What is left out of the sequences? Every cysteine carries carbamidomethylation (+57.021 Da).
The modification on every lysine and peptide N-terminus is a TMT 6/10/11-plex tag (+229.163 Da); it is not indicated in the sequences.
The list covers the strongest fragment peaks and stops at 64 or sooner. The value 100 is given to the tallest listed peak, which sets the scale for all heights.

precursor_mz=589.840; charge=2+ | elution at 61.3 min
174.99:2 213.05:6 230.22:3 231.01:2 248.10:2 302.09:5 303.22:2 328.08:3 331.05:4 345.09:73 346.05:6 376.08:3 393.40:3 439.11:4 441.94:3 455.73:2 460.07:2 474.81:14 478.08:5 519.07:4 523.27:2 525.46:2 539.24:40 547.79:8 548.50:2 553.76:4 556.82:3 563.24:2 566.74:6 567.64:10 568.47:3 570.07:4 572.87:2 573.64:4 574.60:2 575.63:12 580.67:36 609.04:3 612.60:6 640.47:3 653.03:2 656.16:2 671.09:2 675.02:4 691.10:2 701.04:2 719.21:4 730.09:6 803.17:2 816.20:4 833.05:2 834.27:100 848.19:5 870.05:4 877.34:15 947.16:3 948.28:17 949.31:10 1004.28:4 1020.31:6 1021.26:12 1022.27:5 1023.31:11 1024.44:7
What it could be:
  TFLQDLGR: 95%
Mods: only the fixed ones
Formula: C50[13C]4H88N13[15N]O15
Theoretical neutral mass: 1177.6658 Da
Backbone bonds with an ion: 5 of 7
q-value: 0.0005
Taxon: Mus musculus
Observed mass: 1177.665 Da
Identified fragments: {"174.99": "y1", "345.09": "y3", "848.19": "y7", "331.05": "b1", "478.08": "b2", "719.21": "b4", "834.27": "b5", "1004.28": "b7", "328.08": "y3-NH3", "570.07": "y5-H2O", "816.20": "b5-H2O", "563.24": "a3", "580.67": "parent-H2O^2"}

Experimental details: The sample material stems from Mus musculus. Proteolysis: trypsin. Fragmentation used: CID. Fragment tolerance: 0.5 m/z.